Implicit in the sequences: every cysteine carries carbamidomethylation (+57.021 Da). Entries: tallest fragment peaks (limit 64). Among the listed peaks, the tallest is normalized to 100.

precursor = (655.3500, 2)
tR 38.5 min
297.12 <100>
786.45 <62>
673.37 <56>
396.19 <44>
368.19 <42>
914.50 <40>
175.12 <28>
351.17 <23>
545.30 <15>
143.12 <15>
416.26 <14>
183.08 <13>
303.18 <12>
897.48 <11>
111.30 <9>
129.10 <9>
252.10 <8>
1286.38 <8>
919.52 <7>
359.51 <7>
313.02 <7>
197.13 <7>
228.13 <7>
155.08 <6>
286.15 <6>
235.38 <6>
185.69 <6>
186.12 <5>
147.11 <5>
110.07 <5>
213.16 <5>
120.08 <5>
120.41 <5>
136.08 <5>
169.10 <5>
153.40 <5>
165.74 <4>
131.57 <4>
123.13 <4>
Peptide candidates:
  [Gln->pyro-Glu]-QANVQIQEIQR, 90%
Calculated monoisotopic mass: 1308.6786 Da; Error: +5.2 ppm; Bonds covered: 9 of 10; Measured neutral mass: 1308.685 Da
Peak assignments: [(175.12, "y1"), (303.18, "y2"), (416.26, "y3"), (545.30, "y4"), (673.37, "y5"), (786.45, "y6"), (914.50, "y7"), (183.08, "b2"), (297.12, "b3"), (396.19, "b4"), (286.15, "y2-NH3"), (897.48, "y7-NH3"), (155.08, "a2"), (368.19, "a4"), (228.13, "int VQ")]

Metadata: The biological material was derived from Homo sapiens. The digesting enzyme was trypsin. Fragmentation technique: HCD.